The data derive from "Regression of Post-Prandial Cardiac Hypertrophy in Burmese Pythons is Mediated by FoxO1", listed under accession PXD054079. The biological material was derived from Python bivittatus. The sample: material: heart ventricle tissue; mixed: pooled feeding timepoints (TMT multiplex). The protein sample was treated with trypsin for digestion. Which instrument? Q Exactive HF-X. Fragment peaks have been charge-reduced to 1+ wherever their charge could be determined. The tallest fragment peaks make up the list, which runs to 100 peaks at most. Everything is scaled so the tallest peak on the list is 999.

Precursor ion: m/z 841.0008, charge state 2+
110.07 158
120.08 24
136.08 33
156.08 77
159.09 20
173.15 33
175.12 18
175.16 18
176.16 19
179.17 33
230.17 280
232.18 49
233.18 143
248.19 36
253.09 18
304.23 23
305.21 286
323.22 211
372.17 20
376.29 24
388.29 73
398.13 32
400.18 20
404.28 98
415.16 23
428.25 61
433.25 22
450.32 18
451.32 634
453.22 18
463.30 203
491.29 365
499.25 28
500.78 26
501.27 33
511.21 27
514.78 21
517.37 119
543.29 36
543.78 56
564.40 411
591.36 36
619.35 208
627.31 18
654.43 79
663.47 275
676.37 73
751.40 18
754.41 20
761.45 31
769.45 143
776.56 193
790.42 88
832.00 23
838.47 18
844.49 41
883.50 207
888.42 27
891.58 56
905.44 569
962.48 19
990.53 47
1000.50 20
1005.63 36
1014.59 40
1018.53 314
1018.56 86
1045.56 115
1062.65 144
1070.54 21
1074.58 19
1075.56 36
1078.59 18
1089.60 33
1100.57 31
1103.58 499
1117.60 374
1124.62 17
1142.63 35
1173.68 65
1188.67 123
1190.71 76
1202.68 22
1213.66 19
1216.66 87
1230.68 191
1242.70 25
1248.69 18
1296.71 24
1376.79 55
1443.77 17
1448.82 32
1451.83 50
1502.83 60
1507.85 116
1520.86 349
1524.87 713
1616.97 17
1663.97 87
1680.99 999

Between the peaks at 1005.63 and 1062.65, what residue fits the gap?
A difference of 57.02 is observed; it matches glycine (G), residue mass 57.02.

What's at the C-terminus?
K, that is, lysine.

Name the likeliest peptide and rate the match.
1. (tmtpro)-WQGNDIVIK(tmtpro) (prob. 99%)

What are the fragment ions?
1680.99 (precursor), 451.32 (y1), 905.44 (b5), 564.40 (y2), 1117.60 (b7), 491.29 (b1), 1018.53 (b6), 305.21 (tag ion), 663.47 (y3), 619.35 (b2), 463.30 (a1), 776.56 (y4), 1230.68 (b8), 1062.65 (y7), 790.42 (b4), 1190.71 (y8), 676.37 (b3), 1173.68 (y8-17), 891.58 (y5), 990.53 (a6), 591.36 (a2), 1005.63 (y6), 1089.60 (a7), 1100.57 (b7-17), 888.42 (b5-17), 415.16 (QGND internal), 832.00 (precursor-18^2), 1202.68 (a8), 159.09 (imm. W), 400.18 (GNDI internal), 1213.66 (b8-17)

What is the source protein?
Scaffold protein ILK (ILK, A0A9F2R9U8), residues 179 to 187.